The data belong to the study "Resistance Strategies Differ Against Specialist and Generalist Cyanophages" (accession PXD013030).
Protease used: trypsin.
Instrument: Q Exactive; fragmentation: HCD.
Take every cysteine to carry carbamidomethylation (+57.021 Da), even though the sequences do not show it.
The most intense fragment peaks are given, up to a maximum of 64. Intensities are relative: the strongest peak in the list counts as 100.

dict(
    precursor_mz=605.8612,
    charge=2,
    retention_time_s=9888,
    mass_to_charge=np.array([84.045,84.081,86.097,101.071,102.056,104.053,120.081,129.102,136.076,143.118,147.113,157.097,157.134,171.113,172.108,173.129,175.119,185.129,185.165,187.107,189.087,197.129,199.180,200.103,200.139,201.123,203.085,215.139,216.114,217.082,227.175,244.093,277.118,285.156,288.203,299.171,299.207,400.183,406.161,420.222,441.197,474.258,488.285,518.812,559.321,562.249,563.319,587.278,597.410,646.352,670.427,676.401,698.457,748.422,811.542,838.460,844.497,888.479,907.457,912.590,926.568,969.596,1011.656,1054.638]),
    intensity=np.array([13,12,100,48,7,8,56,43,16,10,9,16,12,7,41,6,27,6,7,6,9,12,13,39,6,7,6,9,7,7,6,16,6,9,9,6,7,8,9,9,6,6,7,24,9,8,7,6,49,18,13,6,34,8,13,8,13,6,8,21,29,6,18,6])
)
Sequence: GVQDLTPVLLR
Conf.: confident
Elemental formula: C54H95N15O16; Monoisotopic mass: 1209.7081 Da; Error: -0.2 ppm; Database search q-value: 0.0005; Measured neutral mass: 1209.708 Da; Residues whose order the peaks leave open: G1-V2, P7-L9
Peak labels:
Imm-Q-NH3: 84.045
Imm-L/I: 86.097
Imm-Q: 101.071
a2: 129.102
b2: 157.097
y1: 175.119
b3: 285.156
y2: 288.203
y5^2: 299.207
b4: 400.183
y9-H2O^2: 518.812
y5: 597.410
y6: 698.457
y7: 811.542
y8: 926.568